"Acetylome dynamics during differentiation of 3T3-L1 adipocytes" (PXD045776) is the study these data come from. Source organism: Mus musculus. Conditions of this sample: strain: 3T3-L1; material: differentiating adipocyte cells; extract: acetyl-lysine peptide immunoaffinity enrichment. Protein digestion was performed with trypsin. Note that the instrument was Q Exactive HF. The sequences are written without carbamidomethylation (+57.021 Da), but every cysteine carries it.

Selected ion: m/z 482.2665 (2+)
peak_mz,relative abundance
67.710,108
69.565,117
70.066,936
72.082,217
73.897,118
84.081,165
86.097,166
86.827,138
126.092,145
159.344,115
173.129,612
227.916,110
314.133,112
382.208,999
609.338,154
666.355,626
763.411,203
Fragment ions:
- 609.338: y4+
- 666.355: y5+ +G
- 763.411: y6+ +P
- 382.208: y6++
- 173.129: a2+
- 70.066: Imm-P
- 86.097: Imm-L/I
- 126.092: Imm-K(ac)-NH3
Best hit: SLPGYK[+42.0106]TR
Reliability: highly likely, 90%
Next best: none close
Modified residues: acetylation on K6; Precursor error: -0.1 ppm; Intensity explained: 76%; Bond coverage: 3 of 7; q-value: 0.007; Protein match: Isocitrate dehydrogenase [NAD] subunit, mitochondrial (Idh3b, Q91VA7); Position in protein: 146-153; Observed mass: 962.518 Da; Order taken from the database: S1-L2, Y5-R8